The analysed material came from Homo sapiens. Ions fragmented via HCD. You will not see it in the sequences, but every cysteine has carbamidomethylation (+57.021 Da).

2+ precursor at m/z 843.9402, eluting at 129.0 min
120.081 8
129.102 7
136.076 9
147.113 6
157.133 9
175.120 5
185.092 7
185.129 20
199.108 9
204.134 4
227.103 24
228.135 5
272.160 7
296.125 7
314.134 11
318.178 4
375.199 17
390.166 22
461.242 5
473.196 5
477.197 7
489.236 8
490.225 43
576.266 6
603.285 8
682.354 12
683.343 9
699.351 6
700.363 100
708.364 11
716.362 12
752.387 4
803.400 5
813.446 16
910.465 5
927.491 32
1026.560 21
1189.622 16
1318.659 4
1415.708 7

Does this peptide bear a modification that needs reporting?
Yes, this peptide carries deamidation on N12.

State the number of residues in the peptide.
16 residues long.

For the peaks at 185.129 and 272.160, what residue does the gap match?
It works out to 87.031, which fits serine (S) (residue mass 87.032).

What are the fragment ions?
147.113: y1
204.134: y2
318.178: y3
375.199: y4
490.225: y5
700.363: y7
813.446: y8
927.491: y9
1026.560: y10
1189.622: y11
1318.659: y12
1415.708: y13
708.364: y13++
185.129: b2
272.160: b3
129.102: y1-H2O
473.196: y5-NH3
683.343: y7-NH3
910.465: y9-NH3
699.351: y13-H2O++
157.133: a2
185.092: SP internal
199.108: PE-CO internal
227.103: PE internal
228.135: NL internal
296.125: SPE-H2O internal
314.134: SPE internal
390.166: PEY internal
477.197: SPEY internal
489.236: PEYV internal
716.362: PEYVNL internal
136.076: imm(Y)

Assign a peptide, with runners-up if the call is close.
LASPEYVNLPIN[+0.9840]GNGK - confident